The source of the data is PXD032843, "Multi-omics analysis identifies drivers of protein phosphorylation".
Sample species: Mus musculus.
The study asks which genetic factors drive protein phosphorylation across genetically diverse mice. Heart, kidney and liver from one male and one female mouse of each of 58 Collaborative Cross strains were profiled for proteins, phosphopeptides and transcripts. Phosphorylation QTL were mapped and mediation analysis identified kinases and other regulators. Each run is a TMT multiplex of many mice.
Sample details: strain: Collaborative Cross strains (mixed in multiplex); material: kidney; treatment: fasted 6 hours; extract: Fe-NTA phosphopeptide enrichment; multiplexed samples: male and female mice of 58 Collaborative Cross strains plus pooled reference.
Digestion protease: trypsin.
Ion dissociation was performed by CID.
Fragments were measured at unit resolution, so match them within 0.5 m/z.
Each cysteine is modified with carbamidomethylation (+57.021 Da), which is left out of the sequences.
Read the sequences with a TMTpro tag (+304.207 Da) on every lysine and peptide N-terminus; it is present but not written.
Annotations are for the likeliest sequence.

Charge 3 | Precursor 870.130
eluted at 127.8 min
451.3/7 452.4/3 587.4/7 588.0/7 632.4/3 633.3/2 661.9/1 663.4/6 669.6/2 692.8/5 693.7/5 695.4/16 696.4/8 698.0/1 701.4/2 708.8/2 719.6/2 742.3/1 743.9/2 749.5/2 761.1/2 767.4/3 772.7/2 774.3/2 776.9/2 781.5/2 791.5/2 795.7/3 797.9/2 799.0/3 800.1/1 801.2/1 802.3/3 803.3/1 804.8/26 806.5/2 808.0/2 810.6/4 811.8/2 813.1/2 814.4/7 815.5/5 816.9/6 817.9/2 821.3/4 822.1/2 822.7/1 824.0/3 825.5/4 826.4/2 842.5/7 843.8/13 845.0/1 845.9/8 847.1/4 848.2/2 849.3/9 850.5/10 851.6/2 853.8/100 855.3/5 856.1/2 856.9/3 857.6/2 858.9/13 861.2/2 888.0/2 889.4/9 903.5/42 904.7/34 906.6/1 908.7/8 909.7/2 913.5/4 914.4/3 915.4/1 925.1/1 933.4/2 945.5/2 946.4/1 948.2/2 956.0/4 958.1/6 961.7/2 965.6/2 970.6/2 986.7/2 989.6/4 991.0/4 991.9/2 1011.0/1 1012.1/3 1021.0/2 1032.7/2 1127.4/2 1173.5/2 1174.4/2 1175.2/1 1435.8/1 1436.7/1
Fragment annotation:
mz,ion
451.3,y1 +K
695.4,y3 +PF
842.5,y4 +F
989.6,y5 +M[+15.9949]
804.8,y11++
853.8,y12++ +P
889.4,y13++ +A
632.4,b3 +TLI
719.6,b4 +S
903.5,b6 +LA
810.6,b13++
669.6,b11-H3PO4++
452.4,y1 iso1
696.4,y3 iso1
Rank 1: TLISLAPGS[+79.9663]PNPSM[+15.9949]FPFK, near certain
Chemical formula: C105[13C]14H189N22[15N]4O34PS
Backbone bonds with an ion: 9 of 17
Taxon: Mus musculus